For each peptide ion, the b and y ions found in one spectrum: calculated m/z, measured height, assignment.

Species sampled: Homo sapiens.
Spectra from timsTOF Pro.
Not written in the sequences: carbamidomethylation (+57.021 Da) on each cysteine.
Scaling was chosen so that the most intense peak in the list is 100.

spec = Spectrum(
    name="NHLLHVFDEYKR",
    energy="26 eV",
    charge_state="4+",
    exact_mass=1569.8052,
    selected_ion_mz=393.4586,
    mz=np.array([252.109, 303.214, 308.172, 355.677, 357.706, 365.193, 466.277, 478.277, 488.754, 547.275, 595.320, 615.336, 710.347, 857.415, 956.484]),
    y=np.array([48, 95, 89, 82, 66, 22, 69, 43, 47, 36, 62, 68, 100, 27, 66]),
    assignment=["b2", "y2", "b5++", "y5++", "b6++", "b3", "y3", "b4", "b8++", "y8++", "y4", "b5", "y5", "y6", "y7"]
)

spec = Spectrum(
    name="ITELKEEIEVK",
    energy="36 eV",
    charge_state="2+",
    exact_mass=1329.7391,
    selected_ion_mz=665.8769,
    mz=np.array([344.182, 488.308, 617.350, 714.403, 746.393, 874.488, 956.530, 987.572, 1116.615, 1184.641]),
    y=np.array([43, 42, 65, 65, 43, 100, 22, 53, 18, 18]),
    assignment=["b3", "y4", "y5", "b6", "y6", "y7", "b8", "y8", "y9", "b10"]
)

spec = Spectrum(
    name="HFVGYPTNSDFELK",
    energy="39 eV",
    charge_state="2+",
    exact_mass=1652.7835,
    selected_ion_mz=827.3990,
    mz=np.array([260.197, 285.135, 384.203, 389.239, 441.224, 536.308, 604.288, 651.335, 701.341, 738.367, 802.388, 852.410, 916.431, 953.457, 1003.463, 1050.510, 1118.490, 1213.573, 1265.559, 1270.595, 1369.663, 1507.685, 1516.732]),
    y=np.array([52, 100, 39, 34, 66, 37, 63, 25, 19, 35, 22, 21, 49, 29, 24, 77, 29, 28, 6, 37, 28, 26, 20]),
    assignment=["y2", "b2", "b3", "y3", "b4", "y4", "b5", "y5", "b6", "y6", "b7", "y7", "b8", "y8", "b9", "y9", "b10", "y10", "b11", "y11", "y12", "b13", "y13"]
)

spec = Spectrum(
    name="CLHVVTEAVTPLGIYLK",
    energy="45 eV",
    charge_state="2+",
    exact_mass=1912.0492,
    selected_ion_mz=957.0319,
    mz=np.array([260.197, 411.181, 423.260, 510.249, 536.344, 593.366, 609.318, 706.450, 710.365, 803.503, 839.408, 904.550, 910.445, 1003.619, 1009.514, 1074.656, 1110.561, 1203.698, 1304.746, 1377.719, 1403.814, 1490.804]),
    y=np.array([37, 100, 49, 46, 12, 6, 71, 11, 27, 25, 27, 13, 28, 6, 29, 38, 16, 36, 25, 14, 13, 5]),
    assignment=["y2", "b3", "y3", "b4", "y4", "y5", "b5", "y6", "b6", "y7", "b7", "y8", "b8", "y9", "b9", "y10", "b10", "y11", "y12", "b13", "y13", "b14"]
)

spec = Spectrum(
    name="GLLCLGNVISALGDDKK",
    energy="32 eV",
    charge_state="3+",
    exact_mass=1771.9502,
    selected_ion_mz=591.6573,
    mz=np.array([275.208, 284.197, 390.235, 417.222, 444.228, 473.764, 505.262, 557.312, 562.283, 580.320, 608.830, 665.372, 675.367, 728.376, 745.388, 746.404, 801.930, 827.444, 833.436, 940.528, 946.520, 1045.589, 1159.632, 1329.737, 1489.768]),
    y=np.array([17, 12, 33, 46, 11, 42, 27, 6, 71, 33, 14, 38, 20, 25, 45, 68, 27, 30, 100, 20, 7, 31, 6, 16, 6]),
    assignment=["y2", "b3", "y3", "y8++", "b4", "y9++", "y4", "b5", "y5", "y11++", "y12++", "y13++", "y6", "b7", "y14++", "y7", "y15++", "b8", "y8", "b9", "y9", "y10", "y11", "y13", "y14"]
)

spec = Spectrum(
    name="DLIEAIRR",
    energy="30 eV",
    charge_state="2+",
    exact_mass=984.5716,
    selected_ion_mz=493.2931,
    mz=np.array([229.118, 331.220, 342.202, 444.304, 471.245, 515.341, 542.282, 644.384, 655.366, 757.468, 811.467]),
    y=np.array([41, 85, 51, 100, 70, 45, 11, 61, 24, 81, 68]),
    assignment=["b2", "y2", "b3", "y3", "b4", "y4", "b5", "y5", "b6", "y6", "b7"]
)

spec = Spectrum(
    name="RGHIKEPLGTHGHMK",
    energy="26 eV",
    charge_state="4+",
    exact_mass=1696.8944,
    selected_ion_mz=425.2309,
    mz=np.array([278.153, 296.688, 351.189, 384.185, 409.735, 415.212, 464.273, 472.234, 489.253, 592.368, 609.293, 767.362, 880.446, 977.499]),
    y=np.array([46, 45, 100, 41, 38, 25, 19, 23, 44, 57, 11, 70, 35, 35]),
    assignment=["y2", "b5++", "b3", "y7++", "b7++", "y3", "b4", "y4", "y9++", "b5", "y5", "y7", "y8", "y9"]
)

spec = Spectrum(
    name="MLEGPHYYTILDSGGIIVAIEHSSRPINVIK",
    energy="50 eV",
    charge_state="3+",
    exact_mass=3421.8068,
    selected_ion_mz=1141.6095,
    mz=np.array([473.308, 528.249, 575.838, 665.308, 683.445, 696.902, 732.420, 781.954, 817.880, 828.371, 838.496, 874.422, 930.964, 995.576, 1053.089, 1150.669, 1205.609, 1279.712, 1379.760]),
    y=np.array([59, 66, 15, 73, 72, 100, 46, 75, 55, 17, 41, 14, 41, 34, 62, 14, 65, 14, 30]),
    assignment=["y4", "b5", "y10++", "b6", "y6", "y12++", "y13++", "y14++", "b15++", "b7", "y15++", "b16++", "b17++", "y19++", "y20++", "y10", "b22++", "y11", "y25++"]
)

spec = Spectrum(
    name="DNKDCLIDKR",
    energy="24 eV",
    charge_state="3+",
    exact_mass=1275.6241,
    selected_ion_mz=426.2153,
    mz=np.array([303.214, 418.241, 460.237, 524.284, 531.325, 633.230, 644.409, 919.467]),
    y=np.array([100, 54, 39, 96, 81, 53, 70, 41]),
    assignment=["y2", "y3", "y7++", "y8++", "y4", "b5", "y5", "y7"]
)

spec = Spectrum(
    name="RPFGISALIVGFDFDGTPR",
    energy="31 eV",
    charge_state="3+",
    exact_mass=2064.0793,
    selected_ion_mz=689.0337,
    mz=np.array([346.672, 365.206, 373.219, 421.748, 430.241, 477.719, 478.290, 527.824, 545.268, 555.764, 556.335, 571.335, 658.367, 687.382, 692.336, 729.404, 807.363, 842.488, 954.432, 955.572, 1011.453, 1054.641, 1110.521, 1111.662, 1223.605]),
    y=np.array([27, 46, 21, 54, 81, 42, 29, 44, 37, 38, 51, 28, 8, 18, 100, 82, 38, 53, 54, 69, 39, 26, 30, 26, 25]),
    assignment=["y6++", "b7++", "y3", "b8++", "y4", "y8++", "b9++", "b10++", "y5", "y10++", "b11++", "b5", "b6", "b13++", "y6", "b7", "y7", "b8", "y8", "b9", "y9", "b10", "y10", "b11", "y11"]
)

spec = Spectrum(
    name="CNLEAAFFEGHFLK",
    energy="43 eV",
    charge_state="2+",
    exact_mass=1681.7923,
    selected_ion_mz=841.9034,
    mz=np.array([260.197, 275.081, 388.165, 407.265, 517.208, 544.324, 588.245, 601.346, 659.282, 730.388, 806.350, 877.457, 953.419, 1024.525, 1082.461, 1095.562, 1166.599, 1295.642, 1408.726]),
    y=np.array([31, 56, 39, 11, 79, 11, 40, 100, 30, 56, 12, 45, 30, 21, 5, 49, 21, 33, 11]),
    assignment=["y2", "b2", "b3", "y3", "b4", "y4", "b5", "y5", "b6", "y6", "b7", "y7", "b8", "y8", "b9", "y9", "y10", "y11", "y12"]
)

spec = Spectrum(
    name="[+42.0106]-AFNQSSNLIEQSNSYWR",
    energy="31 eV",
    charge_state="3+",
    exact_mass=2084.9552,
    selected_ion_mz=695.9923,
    mz=np.array([261.123, 406.688, 611.294, 705.344, 725.337, 791.332, 792.376, 913.427, 940.427, 986.961]),
    y=np.array([100, 52, 67, 35, 36, 39, 17, 48, 32, 41]),
    assignment=["b2", "y6++", "y4", "y11++", "y5", "b7", "y13++", "y15++", "y7", "y16++"]
)

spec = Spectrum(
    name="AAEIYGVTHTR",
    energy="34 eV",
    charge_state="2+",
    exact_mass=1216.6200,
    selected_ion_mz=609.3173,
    mz=np.array([272.124, 385.208, 413.226, 514.273, 605.293, 613.342, 670.363, 833.426, 946.510, 1075.553]),
    y=np.array([41, 20, 46, 43, 45, 32, 100, 99, 61, 18]),
    assignment=["b3", "b4", "y3", "y4", "b6", "y5", "y6", "y7", "y8", "y9"]
)

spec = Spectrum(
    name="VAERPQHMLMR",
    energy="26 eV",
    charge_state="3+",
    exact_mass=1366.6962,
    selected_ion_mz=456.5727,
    mz=np.array([306.159, 341.188, 344.175, 408.204, 409.717, 419.243, 456.257, 456.731, 534.781, 550.284, 599.303, 634.821, 681.368, 687.343, 815.401, 818.427, 912.454]),
    y=np.array([5, 22, 4, 6, 8, 12, 16, 5, 31, 26, 26, 100, 14, 16, 16, 5, 15]),
    assignment=["y2", "b6++", "y5++", "y6++", "b7++", "y3", "b4", "y7++", "y8++", "y4", "y9++", "y10++", "b6", "y5", "y6", "b7", "y7"]
)